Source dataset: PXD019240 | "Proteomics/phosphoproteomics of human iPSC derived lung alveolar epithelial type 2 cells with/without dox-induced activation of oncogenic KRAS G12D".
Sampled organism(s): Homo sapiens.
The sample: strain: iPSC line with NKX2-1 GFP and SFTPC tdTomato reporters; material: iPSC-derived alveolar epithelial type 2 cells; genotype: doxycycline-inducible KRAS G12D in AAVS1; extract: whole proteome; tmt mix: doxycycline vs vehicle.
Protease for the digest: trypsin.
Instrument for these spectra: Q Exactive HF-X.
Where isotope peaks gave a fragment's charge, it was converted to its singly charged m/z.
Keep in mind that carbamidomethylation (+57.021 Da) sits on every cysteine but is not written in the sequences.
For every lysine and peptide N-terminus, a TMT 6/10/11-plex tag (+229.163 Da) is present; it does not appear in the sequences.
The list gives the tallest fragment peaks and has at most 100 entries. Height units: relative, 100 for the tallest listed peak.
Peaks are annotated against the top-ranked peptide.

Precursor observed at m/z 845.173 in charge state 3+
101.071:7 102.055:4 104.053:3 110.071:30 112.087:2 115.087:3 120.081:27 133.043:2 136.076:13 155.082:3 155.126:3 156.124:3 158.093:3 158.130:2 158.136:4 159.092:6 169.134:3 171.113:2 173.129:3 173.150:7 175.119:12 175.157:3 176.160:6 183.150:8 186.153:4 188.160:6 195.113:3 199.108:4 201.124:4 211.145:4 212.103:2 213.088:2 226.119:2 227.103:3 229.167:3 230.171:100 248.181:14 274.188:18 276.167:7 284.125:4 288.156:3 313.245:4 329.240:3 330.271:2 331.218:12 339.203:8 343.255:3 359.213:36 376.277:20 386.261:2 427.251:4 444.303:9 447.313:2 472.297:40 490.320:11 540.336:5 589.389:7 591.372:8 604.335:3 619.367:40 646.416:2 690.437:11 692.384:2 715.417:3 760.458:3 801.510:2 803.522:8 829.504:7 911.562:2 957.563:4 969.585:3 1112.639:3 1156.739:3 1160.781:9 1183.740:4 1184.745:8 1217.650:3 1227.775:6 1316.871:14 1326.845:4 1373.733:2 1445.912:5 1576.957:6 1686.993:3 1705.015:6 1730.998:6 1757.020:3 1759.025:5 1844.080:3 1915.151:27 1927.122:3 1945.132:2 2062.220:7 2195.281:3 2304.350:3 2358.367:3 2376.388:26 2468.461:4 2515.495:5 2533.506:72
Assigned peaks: y1 +K 376.277 | y2 +N 490.320 | y3 +V 589.389 | y4 +T 690.437 | y5 +L 803.522 | y6 +K 1160.781 | y8 +GV 1316.871 | y9 +E 1445.912 | y10 +M 1576.957 | y11 +Q 1705.015 | y13 +PI 1915.151 | y14 +F 2062.220 | b1 +E 359.213 | b2 +L 472.297 | b3 +F 619.367 | b5 +PI 829.504 | b6 +Q 957.563 | b8 +ME 1217.650 | b10 +GV 1373.733 | b11 +K 1730.998 | b12 +L 1844.080 | b13 +T 1945.132 | y11-H2O 1686.993 | b13-H2O 1927.122 | a1 331.218 | a2 444.303 | a3 591.372 | a5 801.510 | precursor 2533.506 | internal-PIQ 339.203 | imm(Q) 101.071 | imm(E) 102.055 | imm(M) 104.053 | imm(F) 120.081 | intact tag 230.171
Candidate sequences:
* ELFPIQMEGVKLTVNK, almost certain, 99%
Modified residues: only the fixed ones; Elemental formula: C108[13C]12H200N23[15N]3O30S; Monoisotopic mass: 2532.4958 Da; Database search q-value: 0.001; Source protein: Mitochondrial import receptor subunit TOM40 homolog (TOMM40, O96008); Protein positions: 92-107; Measured neutral mass: 2532.497 Da; Residues whose order the peaks leave open: P4-I5, G9-V10